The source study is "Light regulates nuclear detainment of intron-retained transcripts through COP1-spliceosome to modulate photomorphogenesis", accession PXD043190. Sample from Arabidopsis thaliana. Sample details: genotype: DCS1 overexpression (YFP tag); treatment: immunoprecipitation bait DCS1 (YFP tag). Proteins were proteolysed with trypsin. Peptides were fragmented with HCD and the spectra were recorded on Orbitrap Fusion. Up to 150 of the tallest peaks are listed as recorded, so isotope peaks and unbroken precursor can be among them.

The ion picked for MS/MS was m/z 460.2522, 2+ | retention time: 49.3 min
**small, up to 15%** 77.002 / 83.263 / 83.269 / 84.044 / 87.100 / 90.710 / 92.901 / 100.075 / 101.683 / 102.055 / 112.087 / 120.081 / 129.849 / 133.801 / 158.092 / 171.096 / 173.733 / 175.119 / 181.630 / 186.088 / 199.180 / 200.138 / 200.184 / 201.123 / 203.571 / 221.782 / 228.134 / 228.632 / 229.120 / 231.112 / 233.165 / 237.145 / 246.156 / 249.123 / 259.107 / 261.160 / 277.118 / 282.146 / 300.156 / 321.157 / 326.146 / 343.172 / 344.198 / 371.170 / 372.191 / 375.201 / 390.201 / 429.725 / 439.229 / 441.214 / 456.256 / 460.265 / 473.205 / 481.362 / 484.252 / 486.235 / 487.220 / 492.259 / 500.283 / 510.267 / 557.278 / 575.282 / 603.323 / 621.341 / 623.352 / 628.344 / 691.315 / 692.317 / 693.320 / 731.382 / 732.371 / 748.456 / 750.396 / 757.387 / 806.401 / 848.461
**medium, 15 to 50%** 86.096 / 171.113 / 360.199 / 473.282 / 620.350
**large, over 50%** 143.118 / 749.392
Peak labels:
y1 175.119
y2 246.156
y3 360.199
y4 473.282
y4^2+ 237.145
y5 620.350
y6 749.392
y6^2+ 375.201
y7 848.461
b2 171.113
b3 300.156
y1-NH3 158.092
y3-NH3 343.172
y4-NH3 456.256
y4-NH3^2+ 228.632
y5-NH3 603.323
y6-H2O 731.382
y6-NH3 732.371
b3-H2O 282.146
a2 143.118
int. NA 186.088
int. LN-CO 200.138
int. VE-CO 201.123
int. LN 228.134
int. VE 229.120
int. FL-CO 233.165
int. EF-CO 249.123
int. EF-H2O 259.107
int. FL 261.160
int. EF 277.118
int. EFL-H2O 372.191
int. EFL 390.201
immonium E-H2O 84.044
immonium L/I 86.096
immonium E 102.055
immonium R-NH3 112.087
immonium F 120.081
immonium L/I M+1 87.100
y6 M+1 750.396
Ranked matches: {"AVEFLNAR": "99%"}
Mods: none
Chemical formula: C41H66N12O12
Theoretical neutral mass: 918.4923 Da
Error: -2.7 ppm
Share of listed intensity explained: 83%
Backbone bonds with an ion: 7 of 7
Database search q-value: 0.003
Measured neutral mass: 918.490 Da
Termini: one end was not made by the enzyme
Order taken from the database: none